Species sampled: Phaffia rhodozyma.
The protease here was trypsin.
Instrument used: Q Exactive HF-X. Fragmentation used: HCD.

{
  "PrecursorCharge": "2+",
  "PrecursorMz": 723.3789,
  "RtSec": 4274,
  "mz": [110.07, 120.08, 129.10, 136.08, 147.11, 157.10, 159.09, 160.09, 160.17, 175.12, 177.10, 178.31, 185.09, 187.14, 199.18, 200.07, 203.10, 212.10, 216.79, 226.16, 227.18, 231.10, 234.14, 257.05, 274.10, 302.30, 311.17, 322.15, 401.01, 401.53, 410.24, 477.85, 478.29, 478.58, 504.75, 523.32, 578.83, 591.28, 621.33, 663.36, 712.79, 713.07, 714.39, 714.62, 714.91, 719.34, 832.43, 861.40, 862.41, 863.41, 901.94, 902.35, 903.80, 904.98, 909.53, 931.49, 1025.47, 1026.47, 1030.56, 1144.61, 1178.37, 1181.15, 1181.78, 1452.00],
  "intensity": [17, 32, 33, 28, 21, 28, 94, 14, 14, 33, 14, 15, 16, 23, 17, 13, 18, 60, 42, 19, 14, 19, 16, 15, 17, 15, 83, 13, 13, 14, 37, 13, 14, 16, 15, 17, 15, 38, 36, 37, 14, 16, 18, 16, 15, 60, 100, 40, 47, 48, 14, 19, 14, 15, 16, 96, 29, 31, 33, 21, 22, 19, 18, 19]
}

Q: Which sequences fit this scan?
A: {"GFPNVVIQSASGNR": "99%"}

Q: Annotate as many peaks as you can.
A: {"120.08": "imm F", "175.12": "y1", "177.10": "a2", "311.17": "internal PNV", "410.24": "internal PNVV", "523.32": "internal PNVVI", "591.28": "y6", "621.33": "y12++", "719.34": "y7", "832.43": "y8", "931.49": "y9", "1030.56": "y10", "1144.61": "y11"}